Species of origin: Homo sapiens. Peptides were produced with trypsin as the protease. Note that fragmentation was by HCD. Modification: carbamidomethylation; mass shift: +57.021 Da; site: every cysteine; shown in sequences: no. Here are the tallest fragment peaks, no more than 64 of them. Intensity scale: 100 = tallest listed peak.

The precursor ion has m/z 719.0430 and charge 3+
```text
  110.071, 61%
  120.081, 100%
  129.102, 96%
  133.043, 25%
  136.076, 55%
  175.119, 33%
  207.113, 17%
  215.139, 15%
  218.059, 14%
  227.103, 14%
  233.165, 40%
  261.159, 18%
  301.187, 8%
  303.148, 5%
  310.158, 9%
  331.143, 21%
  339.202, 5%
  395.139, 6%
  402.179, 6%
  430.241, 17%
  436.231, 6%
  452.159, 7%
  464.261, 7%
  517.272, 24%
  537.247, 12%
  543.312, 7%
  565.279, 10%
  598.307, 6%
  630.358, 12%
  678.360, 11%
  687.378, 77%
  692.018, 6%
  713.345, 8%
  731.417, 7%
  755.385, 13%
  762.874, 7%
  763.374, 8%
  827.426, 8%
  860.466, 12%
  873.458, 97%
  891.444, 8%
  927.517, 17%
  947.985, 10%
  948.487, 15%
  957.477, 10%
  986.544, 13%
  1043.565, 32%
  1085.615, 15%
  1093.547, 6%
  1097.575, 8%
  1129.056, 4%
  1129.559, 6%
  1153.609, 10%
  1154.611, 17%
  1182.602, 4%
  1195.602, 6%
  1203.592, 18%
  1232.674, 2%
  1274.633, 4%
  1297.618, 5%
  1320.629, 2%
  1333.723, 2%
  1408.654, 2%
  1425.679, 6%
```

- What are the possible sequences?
  FILEKVQDNFDKIEFNR (prob. 99%)

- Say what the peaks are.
  m/z 120.081: imm. F
m/z 175.119: y1
m/z 233.165: a2
m/z 261.159: b2
m/z 436.231: y3
m/z 565.279: y4
m/z 678.360: y5
m/z 713.345: y11 2+
m/z 762.874: y12 2+
m/z 763.374: y12 2+ M+1
m/z 860.466: b14 2+
m/z 891.444: y14 2+
m/z 947.985: y15 2+
m/z 948.487: y15 2+ M+1
m/z 1182.602: y9
m/z 1297.618: y10
m/z 1408.654: y11-NH3
m/z 1425.679: y11